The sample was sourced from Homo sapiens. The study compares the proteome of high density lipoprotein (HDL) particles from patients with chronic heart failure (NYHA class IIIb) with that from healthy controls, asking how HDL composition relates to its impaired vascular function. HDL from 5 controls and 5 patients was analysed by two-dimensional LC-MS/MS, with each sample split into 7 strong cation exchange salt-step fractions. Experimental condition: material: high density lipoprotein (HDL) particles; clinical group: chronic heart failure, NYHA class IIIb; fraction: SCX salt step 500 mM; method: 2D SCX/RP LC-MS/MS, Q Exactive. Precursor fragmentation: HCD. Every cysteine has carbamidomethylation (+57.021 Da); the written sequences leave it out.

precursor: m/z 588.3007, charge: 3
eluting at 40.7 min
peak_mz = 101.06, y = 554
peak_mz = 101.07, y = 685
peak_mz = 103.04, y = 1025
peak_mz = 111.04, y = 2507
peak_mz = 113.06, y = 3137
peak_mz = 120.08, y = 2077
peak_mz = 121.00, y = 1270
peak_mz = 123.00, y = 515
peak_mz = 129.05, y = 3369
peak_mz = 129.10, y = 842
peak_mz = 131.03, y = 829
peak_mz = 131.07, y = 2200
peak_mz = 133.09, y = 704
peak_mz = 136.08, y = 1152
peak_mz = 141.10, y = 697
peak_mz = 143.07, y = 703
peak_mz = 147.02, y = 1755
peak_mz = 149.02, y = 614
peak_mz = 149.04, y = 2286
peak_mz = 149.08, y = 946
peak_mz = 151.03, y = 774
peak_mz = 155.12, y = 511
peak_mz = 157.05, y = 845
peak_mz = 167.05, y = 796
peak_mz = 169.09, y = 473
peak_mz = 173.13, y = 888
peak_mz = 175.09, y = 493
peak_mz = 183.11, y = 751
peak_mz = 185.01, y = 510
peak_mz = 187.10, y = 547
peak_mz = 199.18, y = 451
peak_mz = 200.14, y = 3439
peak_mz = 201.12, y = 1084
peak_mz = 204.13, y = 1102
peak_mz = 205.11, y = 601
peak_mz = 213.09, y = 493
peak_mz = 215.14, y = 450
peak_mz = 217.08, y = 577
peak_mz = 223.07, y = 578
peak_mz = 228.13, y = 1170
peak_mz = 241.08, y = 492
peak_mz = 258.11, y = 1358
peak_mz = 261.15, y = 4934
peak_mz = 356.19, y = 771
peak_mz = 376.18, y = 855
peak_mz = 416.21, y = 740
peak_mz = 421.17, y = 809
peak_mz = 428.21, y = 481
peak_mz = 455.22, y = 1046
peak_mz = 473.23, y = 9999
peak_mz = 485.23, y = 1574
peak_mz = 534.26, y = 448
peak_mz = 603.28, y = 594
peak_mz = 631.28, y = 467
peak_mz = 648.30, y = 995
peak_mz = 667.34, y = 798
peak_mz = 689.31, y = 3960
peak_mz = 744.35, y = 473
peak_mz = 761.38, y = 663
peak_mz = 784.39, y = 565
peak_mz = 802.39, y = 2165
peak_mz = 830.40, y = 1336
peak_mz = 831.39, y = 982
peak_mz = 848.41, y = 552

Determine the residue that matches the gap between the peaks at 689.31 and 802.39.
Subtraction gives 113.08, which matches the residue mass of leucine or isoleucine (L/I) (113.08).

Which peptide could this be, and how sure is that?
NIQEYLSILTDPDGKG - confident, 99%

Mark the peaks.
101.07 → immonium Q
136.08 → immonium Y
173.13 → int(LS-28)
183.11 → int(LS-18)
200.14 → a2
201.12 → int(LS)
204.13 → y2
213.09 → int(DP)
215.14 → int(LT)
217.08 → int(TD)
228.13 → b2
258.11 → int(QE)
261.15 → y3
356.19 → b3
376.18 → y4
421.17 → int(QEY)
455.22 → y5-18
473.23 → y5
485.23 → b4
534.26 → int(IQEY)
631.28 → b5-17
648.30 → b5
689.31 → y7
744.35 → b6-17
761.38 → b6
784.39 → y8-18
802.39 → y8
830.40 → b7-18
831.39 → b7-17
848.41 → b7

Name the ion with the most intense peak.
At m/z 473.23 the ion is y5, which denotes the last 5 residues (PDGKG), charge 1+.